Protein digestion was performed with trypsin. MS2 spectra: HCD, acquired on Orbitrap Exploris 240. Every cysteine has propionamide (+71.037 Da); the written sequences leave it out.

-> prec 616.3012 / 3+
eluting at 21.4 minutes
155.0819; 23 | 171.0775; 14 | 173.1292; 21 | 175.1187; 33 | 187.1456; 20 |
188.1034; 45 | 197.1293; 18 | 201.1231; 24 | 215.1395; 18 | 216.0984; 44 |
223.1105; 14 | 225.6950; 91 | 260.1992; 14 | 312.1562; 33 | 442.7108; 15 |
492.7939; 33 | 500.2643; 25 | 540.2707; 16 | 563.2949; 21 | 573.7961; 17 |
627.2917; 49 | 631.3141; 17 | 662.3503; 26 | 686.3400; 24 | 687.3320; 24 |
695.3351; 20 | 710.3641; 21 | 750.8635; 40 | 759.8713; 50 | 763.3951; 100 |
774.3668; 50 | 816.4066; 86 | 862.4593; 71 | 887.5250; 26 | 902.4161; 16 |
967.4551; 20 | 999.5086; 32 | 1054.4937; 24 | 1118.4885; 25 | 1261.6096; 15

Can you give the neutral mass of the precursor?
Multiplying (m/z − 1.00728) by 3 gives a neutral mass of 1845.882 Da.

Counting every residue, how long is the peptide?
A total of 16 residues.

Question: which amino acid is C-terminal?
The residue is arginine (R).

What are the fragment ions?
175.1187: y1+, 662.3503: y6+, 763.3951: y7+, 862.4593: y8+, 999.5086: y9+, 500.2643: y9++, 573.7961: y10++, 1261.6096: y11+, 631.3141: y11++, 695.3351: y12++, 759.8713: y13++, 816.4066: y14++, 216.0984: b2+, 686.3400: y12-H2O++, 750.8635: y13-H2O++, 312.1562: b3-NH3+, 188.1034: a2+, 173.1292: internal VT-CO, 187.1456: internal TL-CO, 197.1293: internal TL-H2O, 201.1231: internal VT, 215.1395: internal TL

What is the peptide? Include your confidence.
NTLEQDFHVTSETAVR
ID confidence: 99%

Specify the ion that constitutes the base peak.
The signal at m/z 763.3951 is annotated y7+: the last 7 residues (TSETAVR), charge 1+.